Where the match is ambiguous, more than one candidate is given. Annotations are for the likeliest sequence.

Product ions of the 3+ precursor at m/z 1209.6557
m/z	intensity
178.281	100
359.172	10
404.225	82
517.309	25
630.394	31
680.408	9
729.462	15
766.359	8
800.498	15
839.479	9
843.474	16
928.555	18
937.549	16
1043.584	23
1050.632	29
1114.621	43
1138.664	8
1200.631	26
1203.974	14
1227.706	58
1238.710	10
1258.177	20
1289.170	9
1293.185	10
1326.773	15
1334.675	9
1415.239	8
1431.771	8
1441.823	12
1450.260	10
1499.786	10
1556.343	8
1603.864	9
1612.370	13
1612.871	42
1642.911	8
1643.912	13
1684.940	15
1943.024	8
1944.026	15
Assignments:
| m/z | ion |
|---|---|
| 404.225 | y4 |
| 517.309 | y5 +I |
| 630.394 | y6 +L |
| 729.462 | y7 +V |
| 800.498 | y8 +A |
| 928.555 | y9 +Q |
| 1043.584 | y10 +D |
| 1114.621 | y11 +A |
| 1227.706 | y12 +I |
| 1326.773 | y13 +V |
| 1684.940 | y16 +PFN |
| 1289.170 | y25++ |
| 680.408 | b6 |
| 937.549 | b9 +SAV |
| 1050.632 | b10 +I |
| 1238.710 | b12 +ST |
| 1642.911 | b16 |
| 1943.024 | b19 +ADN |
| 1200.631 | b23++ |
| 1612.370 | b31++ |
| 1603.864 | b31-NH3++ |
| 1203.974 | prec-NH3+++ |
| 359.172 | int(NPF) |
| 1612.871 | b31++ isotope |
| 1643.912 | b16 isotope |
| 1944.026 | b19 isotope |
Sequences that fit:
1. KVNPIQSAVISTGSFIADNPFNVIADQAVLIGTAR (high)
Formula: C162H264N44O50
Monoisotopic mass: 3625.9468 Da
Precursor mass error: -0.4 ppm
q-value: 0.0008
Protein: Putative amidohydrolase YhaA (yhaA, O07598)
Organism: Bacillus subtilis
Measured neutral mass: 3625.945 Da
Order taken from the database: K1-Q6, S7-V9, S11-T12, G13-I16, A17-N19, P20-N22, G32-R35

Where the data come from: Derived from Bacillus subtilis subsp. subtilis str. 168. Recorded for this sample: strain: 168; material: cells, soluble proteome; treatment: in-cell crosslinking with DSSO; extract: crosslinked peptides enriched by cation exchange and size exclusion chromatography. Digestion: trypsin. Spectrometer: Orbitrap Fusion Lumos.